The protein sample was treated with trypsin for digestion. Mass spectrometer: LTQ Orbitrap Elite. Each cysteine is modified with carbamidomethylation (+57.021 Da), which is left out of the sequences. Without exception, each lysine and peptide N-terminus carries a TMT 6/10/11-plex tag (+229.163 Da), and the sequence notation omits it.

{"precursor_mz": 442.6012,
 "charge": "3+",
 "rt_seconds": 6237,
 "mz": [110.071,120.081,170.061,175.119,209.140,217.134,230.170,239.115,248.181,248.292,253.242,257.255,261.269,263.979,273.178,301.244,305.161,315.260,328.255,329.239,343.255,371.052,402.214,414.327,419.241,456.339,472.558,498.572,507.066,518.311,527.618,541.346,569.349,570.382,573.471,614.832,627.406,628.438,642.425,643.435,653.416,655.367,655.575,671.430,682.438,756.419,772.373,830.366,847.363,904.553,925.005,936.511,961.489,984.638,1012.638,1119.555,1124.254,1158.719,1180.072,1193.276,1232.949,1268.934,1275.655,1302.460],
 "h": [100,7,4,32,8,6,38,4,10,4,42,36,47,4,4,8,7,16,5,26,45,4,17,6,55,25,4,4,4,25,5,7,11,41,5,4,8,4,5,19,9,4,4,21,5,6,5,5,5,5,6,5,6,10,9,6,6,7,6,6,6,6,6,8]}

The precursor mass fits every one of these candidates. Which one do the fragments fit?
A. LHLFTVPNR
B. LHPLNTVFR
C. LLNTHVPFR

Answer: C (LLNTHVPFR). Count of matched b and y ions: 2 for A, 2 for B and 9 for C.

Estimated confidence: 0.99
Fragment ions: 110.071 [immonium H] | 120.081 [immonium F] | 175.119 [y(1)] | 230.170 [whole tag] | 239.115 [int. TH] | 305.161 [y(2)-NH3] | 315.260 [a(1)] | 343.255 [b(1)] | 402.214 [y(3)-NH3] | 419.241 [y(3)] | 456.339 [b(2)] | 518.311 [y(4)] | 570.382 [b(3)] | 643.435 [a(4)] | 653.416 [b(4)-H2O] | 655.367 [y(5)] | 671.430 [b(4)] | 756.419 [y(6)]